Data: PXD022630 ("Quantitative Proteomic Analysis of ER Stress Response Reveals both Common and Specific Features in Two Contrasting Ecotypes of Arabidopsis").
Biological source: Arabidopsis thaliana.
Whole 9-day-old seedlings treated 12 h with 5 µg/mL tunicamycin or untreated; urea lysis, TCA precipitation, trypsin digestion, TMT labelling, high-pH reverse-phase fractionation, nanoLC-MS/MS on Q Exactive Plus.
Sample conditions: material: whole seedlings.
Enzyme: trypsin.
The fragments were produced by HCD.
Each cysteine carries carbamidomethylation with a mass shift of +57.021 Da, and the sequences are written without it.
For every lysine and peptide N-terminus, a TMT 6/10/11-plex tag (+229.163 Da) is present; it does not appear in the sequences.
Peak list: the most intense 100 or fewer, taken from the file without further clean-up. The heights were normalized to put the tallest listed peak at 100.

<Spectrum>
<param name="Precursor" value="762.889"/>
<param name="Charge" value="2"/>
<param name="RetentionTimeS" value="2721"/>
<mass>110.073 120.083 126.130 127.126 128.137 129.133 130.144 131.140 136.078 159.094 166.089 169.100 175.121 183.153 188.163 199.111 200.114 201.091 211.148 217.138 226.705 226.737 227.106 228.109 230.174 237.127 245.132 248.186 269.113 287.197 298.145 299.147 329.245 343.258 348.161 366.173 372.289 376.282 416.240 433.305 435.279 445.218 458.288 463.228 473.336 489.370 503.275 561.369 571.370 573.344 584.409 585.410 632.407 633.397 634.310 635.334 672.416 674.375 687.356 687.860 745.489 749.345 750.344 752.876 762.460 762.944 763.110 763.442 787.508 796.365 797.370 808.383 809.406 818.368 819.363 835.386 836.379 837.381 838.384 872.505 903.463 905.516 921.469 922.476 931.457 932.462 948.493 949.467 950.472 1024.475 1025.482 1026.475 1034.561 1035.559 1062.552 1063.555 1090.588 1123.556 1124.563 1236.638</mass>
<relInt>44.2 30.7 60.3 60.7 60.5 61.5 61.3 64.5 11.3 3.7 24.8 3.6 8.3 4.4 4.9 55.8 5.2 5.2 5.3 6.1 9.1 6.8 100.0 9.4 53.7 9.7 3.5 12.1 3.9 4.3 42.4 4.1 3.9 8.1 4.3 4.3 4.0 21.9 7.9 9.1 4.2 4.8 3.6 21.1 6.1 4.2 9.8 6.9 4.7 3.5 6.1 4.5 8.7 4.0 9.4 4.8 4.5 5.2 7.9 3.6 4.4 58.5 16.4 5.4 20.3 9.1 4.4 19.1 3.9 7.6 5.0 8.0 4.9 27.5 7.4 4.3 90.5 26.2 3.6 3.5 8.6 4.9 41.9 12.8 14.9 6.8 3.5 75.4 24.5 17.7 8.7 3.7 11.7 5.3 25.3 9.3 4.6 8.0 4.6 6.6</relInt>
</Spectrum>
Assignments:
166.089,y1 +F
237.127,y2 +A
366.173,y3 +E
463.228,y4 +P
287.197,b1 +G
416.240,b2 +E
503.275,b3 +S
634.310,b4 +M
749.345,b5 +D
836.379,b6 +S
949.467,b7 +L
1062.552,b8 +L
348.161,y3-H2O
445.218,y4-H2O
818.368,b6-H2O
931.457,b7-H2O
808.383,a6
921.469,a7
1034.561,a8
298.145,internal PEA
120.083,immonium F
230.174,tag ion
126.130,reporter ion
127.126,reporter ion
128.137,reporter ion
129.133,reporter ion
130.144,reporter ion
131.140,reporter ion
299.147,internal PEA 13C
750.344,b5 13C
819.363,b6-H2O 13C
837.381,b6 13C
838.384,b6 13C2
922.476,a7 13C
932.462,b7-H2O 13C
950.472,b7 13C
1035.559,a8 13C
1063.555,b8 13C
Best candidate: GESMDSLLPEAF - 99%
Mods: only the fixed ones
Chemical formula: C64[13C]4H106N13[15N]O23S
Calculated monoisotopic mass: 1523.7381 Da
Share of listed intensity explained: 64%
Cleavages seen: 11 of 11
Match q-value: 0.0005
Peptide ends: one end was not made by the enzyme
Stretches of unproven order: none